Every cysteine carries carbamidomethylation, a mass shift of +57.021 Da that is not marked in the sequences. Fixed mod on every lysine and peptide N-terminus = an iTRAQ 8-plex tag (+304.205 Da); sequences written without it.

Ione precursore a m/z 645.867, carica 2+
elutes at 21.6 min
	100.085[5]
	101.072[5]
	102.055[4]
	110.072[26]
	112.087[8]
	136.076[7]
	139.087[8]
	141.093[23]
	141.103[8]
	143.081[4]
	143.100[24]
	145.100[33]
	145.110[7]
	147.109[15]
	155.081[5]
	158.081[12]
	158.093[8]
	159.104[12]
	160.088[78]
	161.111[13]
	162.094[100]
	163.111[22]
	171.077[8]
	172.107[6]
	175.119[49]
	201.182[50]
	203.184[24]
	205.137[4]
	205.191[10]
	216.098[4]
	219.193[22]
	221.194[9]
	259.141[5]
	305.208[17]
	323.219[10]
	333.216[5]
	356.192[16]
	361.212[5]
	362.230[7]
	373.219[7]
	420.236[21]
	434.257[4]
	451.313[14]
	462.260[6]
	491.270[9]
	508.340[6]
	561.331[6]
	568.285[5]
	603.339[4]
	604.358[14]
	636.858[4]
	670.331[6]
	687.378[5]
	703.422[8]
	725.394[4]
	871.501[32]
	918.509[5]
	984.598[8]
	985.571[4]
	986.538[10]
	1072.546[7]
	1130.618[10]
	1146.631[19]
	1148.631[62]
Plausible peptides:
1. DALVSQPTR (99%)
Formula: C48[13C]7H95N16[15N]O18; Matched intensity: 20%; Bonds covered: 6 of 8; Protein's organism: Homo sapiens; Stretches of unproven order: S5-Q6, P7-T8
Interpreted peaks: y1+ (175.119) | y3+ (373.219) | y6+ (687.378) | y8+ (871.501) | b1+ (420.236) | b2+ (491.270) | b3+ (604.358) | b4+ (703.422) | b6+ (918.509) | y1-NH3+ (158.093) | y2-NH3+ (259.141) | y3-NH3+ (356.192) | precursor-H2O++ (636.858) | Q immonium (101.072) | R-NH3 immonium (112.087)

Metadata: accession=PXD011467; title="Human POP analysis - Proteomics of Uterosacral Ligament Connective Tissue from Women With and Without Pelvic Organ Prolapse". Sample organism: Homo sapiens. The sample: material: uterosacral ligament connective tissue. Digested with trypsin. Tandem mass spectra were obtained on Q Exactive.